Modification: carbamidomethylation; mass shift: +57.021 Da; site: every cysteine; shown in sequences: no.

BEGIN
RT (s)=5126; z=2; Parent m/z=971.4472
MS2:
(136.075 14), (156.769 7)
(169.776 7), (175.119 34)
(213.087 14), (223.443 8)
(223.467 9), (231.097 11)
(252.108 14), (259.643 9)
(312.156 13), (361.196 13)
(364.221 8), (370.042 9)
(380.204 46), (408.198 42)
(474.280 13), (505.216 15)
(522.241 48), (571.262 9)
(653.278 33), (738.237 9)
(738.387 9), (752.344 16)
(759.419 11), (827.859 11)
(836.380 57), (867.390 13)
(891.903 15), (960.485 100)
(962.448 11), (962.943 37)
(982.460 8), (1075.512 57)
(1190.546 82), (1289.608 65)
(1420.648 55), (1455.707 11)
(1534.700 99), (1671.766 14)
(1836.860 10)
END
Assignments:
  175.12 y1 +R
  361.20 y2 +W
  474.28 y3 +I
  759.42 y6 +GVE
  960.49 y9 +GSG
  1075.51 y10 +D
  1190.55 y11 +D
  1289.61 y12 +V
  1420.65 y13 +M
  1534.70 y14 +N
  1671.77 y15 +H
  836.38 y15++
  408.20 b4
  522.24 b5 +N
  653.28 b6 +M
  752.34 b7 +V
  867.39 b8 +D
  827.86 y15-NH3++
  891.90 y16-NH3++
  505.22 b5-NH3
  380.20 a4
  962.45 precursor-H2O++
  962.94 precursor-NH3++
  252.11 internal HN
Candidate sequences:
  AAQHNMVDDGSGGVEIWR | 99%
Modified residues: none
Theoretical neutral mass: 1940.8799 Da
Precursor error: -0.0 ppm
Bonds covered: 11 of 17
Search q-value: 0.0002
From protein: Scinderin (Scin, Q60604)
Residues: 385-402
Organism: Mus musculus
Neutral mass: 1940.880 Da

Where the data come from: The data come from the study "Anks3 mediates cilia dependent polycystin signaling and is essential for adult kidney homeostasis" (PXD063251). Sample organism: Mus musculus. Protein cleavage by trypsin. MS instrument: Q Exactive Plus.